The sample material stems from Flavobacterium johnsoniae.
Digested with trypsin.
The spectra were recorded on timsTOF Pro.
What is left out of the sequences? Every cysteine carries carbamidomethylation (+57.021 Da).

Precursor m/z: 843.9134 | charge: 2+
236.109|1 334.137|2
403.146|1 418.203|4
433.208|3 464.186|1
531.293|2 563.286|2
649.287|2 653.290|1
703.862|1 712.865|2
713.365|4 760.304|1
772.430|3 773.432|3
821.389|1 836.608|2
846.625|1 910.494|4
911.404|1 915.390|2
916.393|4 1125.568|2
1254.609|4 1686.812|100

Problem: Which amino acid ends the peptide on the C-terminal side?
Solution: Residue: arginine (R).

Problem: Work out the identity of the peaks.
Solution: y3 +ENR 418.203, y4 +I 531.293, y7 +GLA 772.430, y10 +SEH 1125.568, y10²⁺ 563.286, y11 +E 1254.609, y13²⁺ +AV 712.865, b3 +FDA 334.137, b4 +V 433.208, b6 +ES 649.287, b8 +EH 915.390, y13-H2O²⁺ 703.862, b7-H2O 760.304, parent 1686.812

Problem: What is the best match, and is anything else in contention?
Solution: FDAVESEHGLAIENR
Est. probability: 99%

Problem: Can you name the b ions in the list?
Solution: b3, b4, b6 and b8.

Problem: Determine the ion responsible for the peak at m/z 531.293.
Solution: m/z 531.293 is due to y4, that is, the last 4 residues (IENR), charge 1+.

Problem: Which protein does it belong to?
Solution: Heptosyltransferase-2 (SAMN05444388_105265, A0A1M5P7M6), residues 123 to 137.

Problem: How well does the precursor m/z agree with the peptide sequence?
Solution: Calculated m/z 843.9077 implies an error of +6.7 ppm.